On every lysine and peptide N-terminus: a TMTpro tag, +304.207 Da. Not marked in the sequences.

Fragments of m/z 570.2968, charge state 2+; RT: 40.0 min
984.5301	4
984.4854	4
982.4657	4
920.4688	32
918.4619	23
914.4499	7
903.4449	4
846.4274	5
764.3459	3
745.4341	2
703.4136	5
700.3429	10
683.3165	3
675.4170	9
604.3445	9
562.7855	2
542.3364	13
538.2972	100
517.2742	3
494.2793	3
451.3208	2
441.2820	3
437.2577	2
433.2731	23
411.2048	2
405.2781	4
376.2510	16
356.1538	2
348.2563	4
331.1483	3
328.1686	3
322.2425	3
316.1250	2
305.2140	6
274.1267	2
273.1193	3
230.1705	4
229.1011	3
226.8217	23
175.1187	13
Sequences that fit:
1) APMVM(ox)DR - 90%
Modified residues: oxidation on M5
Monoisotopic mass: 1138.5799 Da
Error: -0.8 ppm
Matched intensity: 48%
Bond coverage: 4 of 6
Neutral mass: 1138.579 Da
Order not shown by the fragments: P2-M3, M5-D6
Fragment ions:
- 175.1187: y1 +R
- 764.3459: y6
- 376.2510: b1 +A
- 604.3445: b3 +PM
- 703.4136: b4 +V
- 273.1193: y2-17
- 700.3429: y6-64
- 348.2563: a1
- 675.4170: a4
- 538.2972: precursor-64^2
- 305.2140: tag ion

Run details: Protease: trypsin. The mass spectrometer used for acquisition was Orbitrap Fusion Lumos.